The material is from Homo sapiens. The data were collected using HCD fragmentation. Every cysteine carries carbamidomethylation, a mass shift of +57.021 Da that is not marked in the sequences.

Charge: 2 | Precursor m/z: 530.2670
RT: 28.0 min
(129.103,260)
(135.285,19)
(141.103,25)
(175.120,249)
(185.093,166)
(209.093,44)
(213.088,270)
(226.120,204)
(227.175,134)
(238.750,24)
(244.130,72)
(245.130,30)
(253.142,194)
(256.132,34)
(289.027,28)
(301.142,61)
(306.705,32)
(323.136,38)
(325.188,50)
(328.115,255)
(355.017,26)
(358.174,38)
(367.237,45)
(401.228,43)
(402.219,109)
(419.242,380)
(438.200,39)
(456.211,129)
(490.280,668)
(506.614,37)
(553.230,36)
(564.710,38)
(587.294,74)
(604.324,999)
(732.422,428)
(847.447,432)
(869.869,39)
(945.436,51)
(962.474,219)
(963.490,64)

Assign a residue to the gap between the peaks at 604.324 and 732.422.
Here the gap is 128.098, a match for lysine (K) with its residue mass of 128.095.

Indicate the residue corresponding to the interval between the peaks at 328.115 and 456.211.
Gap 128.096: lysine (K), residue mass 128.095.

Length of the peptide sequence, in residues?
9 residues.

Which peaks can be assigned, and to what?
175.120 -> y1, 185.093 -> a2, 213.088 -> b2, 244.130 -> internal-DK, 245.130 -> internal-PF, 328.115 -> b3, 358.174 -> internal-DKN, 402.219 -> y3-NH3, 419.242 -> y3, 438.200 -> b4-H2O, 456.211 -> b4, 490.280 -> y4, 553.230 -> b5-NH3, 587.294 -> y5-NH3, 604.324 -> y5, 732.422 -> y6, 847.447 -> y7, 962.474 -> y8

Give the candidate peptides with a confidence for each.
- PDDKNAPFR (99%)

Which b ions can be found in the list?
b2, b3 and b4.

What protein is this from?
WD repeat-containing protein 44 (WDR44, Q5JSH3), residues 588 to 596.

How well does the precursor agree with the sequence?
The mass error is +4.7 ppm, as the calculated m/z is 530.2645.